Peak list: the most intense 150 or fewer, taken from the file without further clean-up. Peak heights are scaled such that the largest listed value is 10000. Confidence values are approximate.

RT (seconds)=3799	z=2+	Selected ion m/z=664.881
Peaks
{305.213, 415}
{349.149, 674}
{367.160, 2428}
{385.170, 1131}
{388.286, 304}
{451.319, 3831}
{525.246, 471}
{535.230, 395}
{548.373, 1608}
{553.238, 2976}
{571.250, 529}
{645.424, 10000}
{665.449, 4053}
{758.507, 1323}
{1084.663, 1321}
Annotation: 451.319: y1 | 548.373: y2 | 645.424: y3 | 758.507: y4 | 385.170: b4 | 571.250: b5 | 367.160: b4-H2O | 553.238: b5-H2O | 305.213: whole tag
Shortlist:
1) [+42.0106]-SGPTWLPPK[+304.2071]	near certain
Calculated mass: 1327.7461 Da
Matched intensity: 77%
Bond coverage: 5 of 8
Protein match: Thyroid receptor-interacting protein 6 (TRIP6, Q15654)
Residues: 2-10
Taxon: Homo sapiens
Residues the ladder does not order: S1-T4

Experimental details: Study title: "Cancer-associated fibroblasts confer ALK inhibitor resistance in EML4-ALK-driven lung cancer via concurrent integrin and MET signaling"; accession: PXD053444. Sample origin: Homo sapiens. Sample details: run type: fraction series; extract: whole proteome (no phospho-enrichment); tmt channels: vehicle (DMSO) or ALK inhibitor (AL1), monoculture or coculture with fibroblasts, 4 replicates each; fraction: 15. The peptides result from digestion with trypsin. Instrument for these spectra: Q Exactive.